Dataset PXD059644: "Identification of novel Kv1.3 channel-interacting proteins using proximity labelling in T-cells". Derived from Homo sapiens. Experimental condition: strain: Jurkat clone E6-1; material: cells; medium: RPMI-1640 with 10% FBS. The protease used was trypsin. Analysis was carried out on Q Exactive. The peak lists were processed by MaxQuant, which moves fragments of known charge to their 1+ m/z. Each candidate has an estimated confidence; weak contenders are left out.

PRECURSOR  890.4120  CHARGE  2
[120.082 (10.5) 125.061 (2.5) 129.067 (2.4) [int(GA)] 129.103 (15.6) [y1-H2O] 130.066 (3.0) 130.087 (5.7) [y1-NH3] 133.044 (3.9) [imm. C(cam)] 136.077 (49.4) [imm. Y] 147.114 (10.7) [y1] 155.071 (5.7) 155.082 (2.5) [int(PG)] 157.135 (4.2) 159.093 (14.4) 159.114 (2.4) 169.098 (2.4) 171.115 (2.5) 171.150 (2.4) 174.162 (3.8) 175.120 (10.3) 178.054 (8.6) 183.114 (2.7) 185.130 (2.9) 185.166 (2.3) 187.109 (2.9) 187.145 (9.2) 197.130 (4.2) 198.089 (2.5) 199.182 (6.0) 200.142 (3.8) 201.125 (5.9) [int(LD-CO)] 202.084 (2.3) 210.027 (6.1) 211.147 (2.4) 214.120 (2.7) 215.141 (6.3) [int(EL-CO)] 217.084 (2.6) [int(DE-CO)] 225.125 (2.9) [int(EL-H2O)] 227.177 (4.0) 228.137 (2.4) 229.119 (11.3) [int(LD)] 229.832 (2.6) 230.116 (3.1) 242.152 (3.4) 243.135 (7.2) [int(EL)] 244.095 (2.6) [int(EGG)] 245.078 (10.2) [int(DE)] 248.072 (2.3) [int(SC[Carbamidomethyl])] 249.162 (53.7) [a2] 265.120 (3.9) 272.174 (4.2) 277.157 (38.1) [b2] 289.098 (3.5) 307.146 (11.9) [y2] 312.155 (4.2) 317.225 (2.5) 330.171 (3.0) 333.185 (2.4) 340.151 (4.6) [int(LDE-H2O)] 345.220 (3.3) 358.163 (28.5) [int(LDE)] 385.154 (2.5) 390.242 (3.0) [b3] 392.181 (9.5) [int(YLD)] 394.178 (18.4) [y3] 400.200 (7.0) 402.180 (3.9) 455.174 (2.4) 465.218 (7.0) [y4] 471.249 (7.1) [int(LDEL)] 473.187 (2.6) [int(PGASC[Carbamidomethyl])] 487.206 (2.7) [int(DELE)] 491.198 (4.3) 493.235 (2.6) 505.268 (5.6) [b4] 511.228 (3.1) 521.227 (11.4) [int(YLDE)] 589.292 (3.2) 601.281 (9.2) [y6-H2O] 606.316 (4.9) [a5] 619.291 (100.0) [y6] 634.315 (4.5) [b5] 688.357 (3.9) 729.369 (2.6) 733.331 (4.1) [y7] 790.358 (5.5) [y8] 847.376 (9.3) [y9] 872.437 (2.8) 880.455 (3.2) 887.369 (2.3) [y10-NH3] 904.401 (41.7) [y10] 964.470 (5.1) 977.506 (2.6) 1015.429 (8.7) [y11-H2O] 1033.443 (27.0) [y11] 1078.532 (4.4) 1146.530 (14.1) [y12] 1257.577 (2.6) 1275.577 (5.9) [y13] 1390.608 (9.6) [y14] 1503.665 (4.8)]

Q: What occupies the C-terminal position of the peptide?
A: That is lysine (K).

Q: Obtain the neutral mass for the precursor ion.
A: Taking the proton mass 1.00728 off the m/z and then multiplying by 2 gives 1778.809 Da.

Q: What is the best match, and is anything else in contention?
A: LYLDELEGGGNPGASC[Carbamidomethyl]K
Confidence: 99%

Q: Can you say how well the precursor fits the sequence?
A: The error is -2.8 ppm relative to the theoretical m/z of 890.4145.

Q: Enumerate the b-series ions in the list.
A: b2, b3, b4 and b5.